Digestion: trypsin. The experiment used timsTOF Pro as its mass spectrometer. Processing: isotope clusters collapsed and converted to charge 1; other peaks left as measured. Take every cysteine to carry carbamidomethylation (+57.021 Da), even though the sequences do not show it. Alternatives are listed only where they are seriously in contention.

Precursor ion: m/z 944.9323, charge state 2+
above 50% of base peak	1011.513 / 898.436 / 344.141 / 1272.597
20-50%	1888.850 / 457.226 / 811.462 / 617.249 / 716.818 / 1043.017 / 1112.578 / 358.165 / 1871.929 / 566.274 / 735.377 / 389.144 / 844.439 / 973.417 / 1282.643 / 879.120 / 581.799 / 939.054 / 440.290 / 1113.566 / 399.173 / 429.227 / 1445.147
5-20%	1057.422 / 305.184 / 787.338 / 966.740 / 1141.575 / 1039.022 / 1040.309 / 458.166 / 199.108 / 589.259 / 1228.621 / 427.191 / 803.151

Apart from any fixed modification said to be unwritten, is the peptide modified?
None to report.

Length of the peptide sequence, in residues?
16 amino acid residues.

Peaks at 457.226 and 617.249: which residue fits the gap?
The peaks are 160.023 apart, matching cysteine (C) with carbamidomethylation with residue mass 160.031.

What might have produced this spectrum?
VEDLCCTLYDMLASAK 99%

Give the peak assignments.
ion	m/z
y9	1011.513
y8	898.436
b3	344.141
y11	1272.597
precursor	1888.850
b4	457.226
b5	617.249
y12++	716.818
y10	1112.578
y7	735.377
b8-H2O	973.417
y3	305.184

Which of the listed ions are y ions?
y3, y7, y8, y9, y10, y11 and y12.

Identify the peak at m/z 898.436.
What appears at m/z 898.436 is y8, namely the last 8 residues (YDMLASAK), charge 1+.

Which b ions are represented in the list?
b3, b4 and b5.